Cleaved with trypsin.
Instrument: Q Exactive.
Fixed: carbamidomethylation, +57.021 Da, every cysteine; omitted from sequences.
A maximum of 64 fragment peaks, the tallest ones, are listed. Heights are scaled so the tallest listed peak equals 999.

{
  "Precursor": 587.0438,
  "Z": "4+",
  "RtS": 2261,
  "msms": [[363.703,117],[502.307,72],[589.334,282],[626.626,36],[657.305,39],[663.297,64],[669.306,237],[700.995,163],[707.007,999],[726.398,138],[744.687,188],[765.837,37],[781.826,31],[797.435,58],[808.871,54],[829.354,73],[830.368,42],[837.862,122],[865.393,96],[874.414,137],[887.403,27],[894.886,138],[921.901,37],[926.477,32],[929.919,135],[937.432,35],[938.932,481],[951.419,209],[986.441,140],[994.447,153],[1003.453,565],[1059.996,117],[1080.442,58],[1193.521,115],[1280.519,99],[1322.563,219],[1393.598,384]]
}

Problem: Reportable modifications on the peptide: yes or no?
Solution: No.

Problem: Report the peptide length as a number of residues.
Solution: Peptide length = 20 residues.

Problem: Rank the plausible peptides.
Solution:
* IILEEMEREFEEAHSGINAK (0.99)

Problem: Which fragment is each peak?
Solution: y7++ 363.703; y5 502.307; y6 589.334; y12-H2O++ 657.305; y17+++ 669.306; y18+++ 707.007; y7 726.398; y19+++ 744.687; y8 797.435; y15-H2O++ 865.393; y15++ 874.414; y9 926.477; y16-H2O++ 929.919; y16++ 938.932; y17-H2O++ 994.447; y17++ 1003.453; y18++ 1059.996

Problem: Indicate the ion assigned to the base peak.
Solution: m/z 707.007 is identified as y18+++, representing the last 18 residues (LEEMEREFEEAHSGINAK), charge 3+.

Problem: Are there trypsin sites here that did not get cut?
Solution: Yes, 1; the enzyme did not cut after R8.

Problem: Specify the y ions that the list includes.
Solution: y5, y6, y7, y8, y9, y15, y16, y17, y18 and y19.

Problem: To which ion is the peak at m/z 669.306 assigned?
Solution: At m/z 669.306: y17+++, corresponding to the last 17 residues (EEMEREFEEAHSGINAK), charge 3+.